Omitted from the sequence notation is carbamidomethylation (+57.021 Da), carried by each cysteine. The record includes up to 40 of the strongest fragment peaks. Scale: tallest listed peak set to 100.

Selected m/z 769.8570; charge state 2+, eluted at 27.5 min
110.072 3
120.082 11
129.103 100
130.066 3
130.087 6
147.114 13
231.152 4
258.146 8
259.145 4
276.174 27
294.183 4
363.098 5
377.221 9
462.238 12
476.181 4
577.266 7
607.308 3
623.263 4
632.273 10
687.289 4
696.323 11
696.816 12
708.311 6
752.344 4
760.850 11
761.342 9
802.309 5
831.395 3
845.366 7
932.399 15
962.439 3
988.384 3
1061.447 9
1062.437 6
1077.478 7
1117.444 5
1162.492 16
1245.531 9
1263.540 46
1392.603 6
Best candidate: FKTTESHMDWEK, near certain
Mods: none
Elemental formula: C68H99N17O22S
Error: +8.0 ppm
Intensity explained: 89%
Bonds covered: 11 of 11
From protein: Nucleolar transcription factor 1 (UBTF, P17480)
Taxon: Homo sapiens
Precursor neutral mass: 1537.699 Da
Residues the ladder does not order: none
Fragment matches: 129.103 is y1-H2O, 1263.540 is b10, 276.174 is b2, 1162.492 is y9, 932.399 is y7, 147.114 is y1, 462.238 is y3, 696.816 is b11²⁺, 120.082 is immonium F, 696.323 is y11²⁺, 760.850 is p-H2O²⁺, 632.273 is b10²⁺, 377.221 is b3, 1061.447 is y8, 1245.531 is b10-H2O, 761.342 is p-NH3²⁺, 258.146 is y2-H2O, 1077.478 is b9, 845.366 is y6, 577.266 is y4, 708.311 is y5, 130.087 is y1-NH3, 1392.603 is b11, 259.145 is b2-NH3, 623.263 is b10-H2O²⁺, 831.395 is b7, 607.308 is b5, 962.439 is b8, 110.072 is immonium H

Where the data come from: organism=Homo sapiens. Digested with trypsin. Fragmentation technique: HCD.